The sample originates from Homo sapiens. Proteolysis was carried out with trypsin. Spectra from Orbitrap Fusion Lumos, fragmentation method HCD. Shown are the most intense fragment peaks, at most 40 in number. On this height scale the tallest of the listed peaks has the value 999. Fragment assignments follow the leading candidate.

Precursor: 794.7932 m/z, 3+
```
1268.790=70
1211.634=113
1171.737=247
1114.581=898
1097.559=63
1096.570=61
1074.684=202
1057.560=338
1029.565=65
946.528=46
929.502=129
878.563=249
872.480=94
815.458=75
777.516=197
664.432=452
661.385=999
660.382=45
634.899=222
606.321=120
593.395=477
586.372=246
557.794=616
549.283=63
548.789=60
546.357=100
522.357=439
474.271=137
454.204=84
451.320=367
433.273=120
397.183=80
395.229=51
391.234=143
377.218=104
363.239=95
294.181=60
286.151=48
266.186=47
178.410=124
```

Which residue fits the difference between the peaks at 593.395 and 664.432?
It works out to 71.037, which fits alanine (A) (residue mass 71.037).

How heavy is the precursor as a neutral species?
Taking the proton mass 1.00728 off the m/z and then multiplying by 3 gives 2381.358 Da.

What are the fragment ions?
{"y1+ +K[TMTpro]": 451.32, "y2+ +A": 522.36, "y3+ +A": 593.40, "y4+ +A": 664.43, "y5+ +L": 777.52, "y6+ +T": 878.56, "y8+ +PV": 1074.68, "y9+ +P": 1171.74, "y9++": 586.37, "y10+ +P": 1268.79, "y10++": 634.90, "b1+ +[TMTpro]-Q": 433.27, "b2+ +L": 546.36, "b3+ +D": 661.39, "b5+ +PG": 815.46, "b6+ +G": 872.48, "b7+ +G": 929.50, "b8+ +Q": 1057.56, "b9+ +G": 1114.58, "b10+ +P": 1211.63, "b9-H2O+": 1096.57, "b9-NH3+": 1097.56, "a8+": 1029.57, "PPV internal": 294.18, "PPPV internal": 391.23, "PPVT internal": 395.23, "PGGGQ internal": 397.18, "PGGGQG internal": 454.20}

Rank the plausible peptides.
[TMTpro]-QLDPGGGQGPPPVTLAAAK[TMTpro]
ID confidence: firm, 99%

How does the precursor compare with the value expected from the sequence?
The error is +0.6 ppm, given a calculated m/z of 794.7927.

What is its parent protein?
Integrin alpha-3 (ITGA3, P26006), residues 876 to 894.

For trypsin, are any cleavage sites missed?
No.

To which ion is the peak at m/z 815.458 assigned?
m/z 815.458, ion b5+, the first 5 residues (QLDPG), charge 1+.